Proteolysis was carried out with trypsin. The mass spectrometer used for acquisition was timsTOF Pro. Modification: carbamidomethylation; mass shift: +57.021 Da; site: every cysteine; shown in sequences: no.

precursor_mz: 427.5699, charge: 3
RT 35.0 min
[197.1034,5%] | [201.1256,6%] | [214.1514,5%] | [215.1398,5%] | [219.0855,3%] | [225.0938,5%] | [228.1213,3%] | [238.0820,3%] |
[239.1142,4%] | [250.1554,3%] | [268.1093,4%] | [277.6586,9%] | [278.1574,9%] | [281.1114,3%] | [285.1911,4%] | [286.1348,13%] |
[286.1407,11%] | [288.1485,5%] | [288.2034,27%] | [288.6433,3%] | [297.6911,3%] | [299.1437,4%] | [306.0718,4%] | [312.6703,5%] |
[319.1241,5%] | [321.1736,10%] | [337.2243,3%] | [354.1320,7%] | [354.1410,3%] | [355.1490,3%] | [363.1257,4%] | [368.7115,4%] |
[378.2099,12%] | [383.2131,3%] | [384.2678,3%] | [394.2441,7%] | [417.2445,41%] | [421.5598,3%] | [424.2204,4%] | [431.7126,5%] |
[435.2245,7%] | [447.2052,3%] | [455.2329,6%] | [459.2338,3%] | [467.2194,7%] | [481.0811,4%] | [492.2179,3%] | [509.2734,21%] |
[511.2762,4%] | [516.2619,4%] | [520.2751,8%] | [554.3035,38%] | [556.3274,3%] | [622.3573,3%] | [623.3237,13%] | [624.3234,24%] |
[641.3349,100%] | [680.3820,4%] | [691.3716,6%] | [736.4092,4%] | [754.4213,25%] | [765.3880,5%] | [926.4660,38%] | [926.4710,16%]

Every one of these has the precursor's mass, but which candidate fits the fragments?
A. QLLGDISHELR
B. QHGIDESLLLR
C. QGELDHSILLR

Option: A; peptide: QLLGDISHELR. Ion matches (b and y): 10 for A, 1 for B and 1 for C.

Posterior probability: 0.99
Peak assignments:
y2 +LR	288.2034
y3 +E	417.2445
y4 +H	554.3035
y4^2	277.6586
y5 +S	641.3349
y5^2	321.1736
y6 +I	754.4213
y7^2 +D	435.2245
y8 +G	926.4710
y9^2 +L	520.2751
y5-18	623.3237
y6-18	736.4092
y6-18^2	368.7115
y9-18^2	511.2762
b3-18	337.2243
b4-18	394.2441
b5-18	509.2734
b6-18	622.3573
b8-17^2	424.2204
a2	214.1514
precursor-18^3	421.5598
int(LGD)	286.1407
int(SHE)	354.1410